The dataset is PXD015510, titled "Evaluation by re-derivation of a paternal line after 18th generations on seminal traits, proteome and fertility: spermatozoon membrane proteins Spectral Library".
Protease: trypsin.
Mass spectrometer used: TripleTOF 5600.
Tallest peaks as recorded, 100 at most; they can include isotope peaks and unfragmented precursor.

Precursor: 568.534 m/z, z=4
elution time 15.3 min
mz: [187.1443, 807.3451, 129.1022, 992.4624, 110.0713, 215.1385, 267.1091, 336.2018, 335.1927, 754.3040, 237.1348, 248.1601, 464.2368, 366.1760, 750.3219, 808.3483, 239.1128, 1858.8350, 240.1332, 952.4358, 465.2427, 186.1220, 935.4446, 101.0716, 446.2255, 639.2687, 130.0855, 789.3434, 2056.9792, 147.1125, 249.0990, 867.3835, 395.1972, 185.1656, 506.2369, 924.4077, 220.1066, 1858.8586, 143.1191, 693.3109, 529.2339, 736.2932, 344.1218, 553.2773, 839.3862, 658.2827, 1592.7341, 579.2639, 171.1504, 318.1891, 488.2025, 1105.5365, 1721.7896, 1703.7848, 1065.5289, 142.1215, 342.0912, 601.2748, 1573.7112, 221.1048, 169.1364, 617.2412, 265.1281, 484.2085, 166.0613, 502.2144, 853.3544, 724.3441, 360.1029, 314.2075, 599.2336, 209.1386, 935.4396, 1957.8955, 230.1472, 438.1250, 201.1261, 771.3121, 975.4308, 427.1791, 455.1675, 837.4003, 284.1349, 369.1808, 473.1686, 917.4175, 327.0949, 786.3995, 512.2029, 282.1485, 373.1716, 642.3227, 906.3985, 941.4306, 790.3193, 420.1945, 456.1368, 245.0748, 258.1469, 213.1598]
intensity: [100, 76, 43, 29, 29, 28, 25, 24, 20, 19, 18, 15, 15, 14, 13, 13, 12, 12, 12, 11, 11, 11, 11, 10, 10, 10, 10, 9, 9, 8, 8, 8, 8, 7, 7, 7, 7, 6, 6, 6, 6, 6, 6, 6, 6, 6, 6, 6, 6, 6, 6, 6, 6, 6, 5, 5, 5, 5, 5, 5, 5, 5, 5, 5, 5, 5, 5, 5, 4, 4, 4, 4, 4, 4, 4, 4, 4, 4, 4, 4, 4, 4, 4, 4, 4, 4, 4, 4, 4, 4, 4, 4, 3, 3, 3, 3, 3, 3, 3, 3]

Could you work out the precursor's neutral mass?
A neutral mass of 2270.107 Da follows from (m/z − 1.00728) × 4.

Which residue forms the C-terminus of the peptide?
K, that is, lysine.

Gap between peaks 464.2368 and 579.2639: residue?
That is a gap of 115.0271, so it matches aspartate (D) (residue mass 115.0269).

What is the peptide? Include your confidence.
TLVVHEKEDDLGKGGNDESTK
Match confidence: near certain, 99%

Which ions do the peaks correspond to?
187.14 (a2) | 807.35 (y8) | 129.10 (y1-H2O) | 992.46 (y10) | 110.07 (imm(H)) | 215.14 (b2) | 267.11 (internal HE) | 336.20 (internal VVH) | 335.19 (y3) | 237.13 (internal VH) | 248.16 (y2) | 464.24 (y4) | 366.18 (internal VHE) | 750.32 (y7) | 808.35 (y8 M+1) | 239.11 (internal HE-CO) | 1858.84 (y17) | 465.24 (internal VVHE) | 186.12 (internal GK) | 935.44 (y9) | 446.23 (b12+++) | 130.09 (y1-NH3) | 789.34 (y8-H2O) | 2056.98 (y19) | 147.11 (y1) | 249.10 (internal HE-H2O) | 185.17 (internal LV-CO) | 693.31 (y6) | 344.12 (internal GGND) | 553.28 (y11++) | 1592.73 (y15) | 579.26 (y5) | 1105.54 (y11) | 1721.79 (y16) | 1703.78 (y16-H2O) | 342.09 (internal EDD-H2O) | 502.21 (internal EKED) | 360.10 (internal EDD) | 314.21 (b3) | 209.14 (internal VH-CO) | 1957.90 (y18) | 230.15 (y2-H2O) | 975.43 (y10-NH3) | 369.18 (y11+++) | 917.42 (y9-H2O) | 373.17 (internal KED) | 790.32 (y8-NH3) | 245.07 (internal ED) | 213.16 (internal LV)

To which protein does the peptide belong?
Superoxide dismutase [Cu-Zn] (SOD1, P09212), residues 116 to 136.

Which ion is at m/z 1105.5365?
The peak at m/z 1105.5365 comes from y11, that is, the last 11 residues (LGKGGNDESTK), charge 1+.

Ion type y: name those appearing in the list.
y1, y2, y3, y4, y5, y6, y7, y8, y9, y10, y11, y15, y16, y17, y18 and y19.